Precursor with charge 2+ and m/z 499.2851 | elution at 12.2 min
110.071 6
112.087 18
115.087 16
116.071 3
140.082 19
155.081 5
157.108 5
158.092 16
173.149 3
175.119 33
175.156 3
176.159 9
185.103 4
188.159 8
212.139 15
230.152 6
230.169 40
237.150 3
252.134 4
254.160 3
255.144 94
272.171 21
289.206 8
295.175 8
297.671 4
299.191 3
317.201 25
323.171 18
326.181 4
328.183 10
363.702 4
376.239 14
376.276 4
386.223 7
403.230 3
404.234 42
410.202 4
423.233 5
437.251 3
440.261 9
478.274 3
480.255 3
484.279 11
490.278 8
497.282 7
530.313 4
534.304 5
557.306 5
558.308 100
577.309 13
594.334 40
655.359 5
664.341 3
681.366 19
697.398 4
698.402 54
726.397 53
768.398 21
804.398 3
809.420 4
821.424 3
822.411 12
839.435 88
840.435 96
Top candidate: (+229.16)-SSPGPAPR, 99%
PTMs: a TMT 6/10/11-plex tag on the N-terminus; Monoisotopic mass: 996.5555 Da; Explained intensity: 64%; Protein's organism: Homo sapiens
Peak labels:
110.071 6 unassigned
112.087 18 imm(R-NH3)
115.087 16 unassigned
116.071 3 unassigned
140.082 19 unassigned
155.081 5 internal PG
157.108 5 y1-H2O
158.092 16 y1-NH3
173.149 3 unassigned
175.119 33 y1
175.156 3 unassigned
176.159 9 unassigned
185.103 4 unassigned
188.159 8 unassigned
212.139 15 unassigned
230.152 6 unassigned
230.169 40 intact tag
237.150 3 unassigned
252.134 4 internal PGP
254.160 3 y2-H2O
255.144 94 y2-NH3
272.171 21 y2
289.206 8 a1
295.175 8 unassigned
297.671 4 y6²⁺
299.191 3 unassigned
317.201 25 b1
323.171 18 internal PGPA
326.181 4 y3-NH3
328.183 10 unassigned
363.702 4 unassigned
376.239 14 a2
376.276 4 unassigned
386.223 7 b2-H2O
403.230 3 unassigned
404.234 42 b2
410.202 4 unassigned
423.233 5 y4-NH3
437.251 3 unassigned
440.261 9 y4
478.274 3 unassigned
480.255 3 y5-NH3
484.279 11 unassigned
490.278 8 p-H2O²⁺
497.282 7 y5
530.313 4 a4
534.304 5 unassigned
557.306 5 unassigned
558.308 100 b4
577.309 13 y6-NH3
594.334 40 y6
655.359 5 b5
664.341 3 y7-NH3
681.366 19 y7
697.398 4 unassigned
698.402 54 a6
726.397 53 b6
768.398 21 unassigned
804.398 3 unassigned
809.420 4 unassigned
821.424 3 unassigned
822.411 12 unassigned
839.435 88 unassigned
840.435 96 unassigned

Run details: Species sampled: Homo sapiens. Sample conditions: strain: A549; material: cells; time: 3 days after transfection; medium: DMEM with 10% fetal calf serum; mixed conditions: siControl and siKMT9alpha knock-down, 4 replicates each. Digestion protease: trypsin. Instrument: Q Exactive; fragmentation: HCD.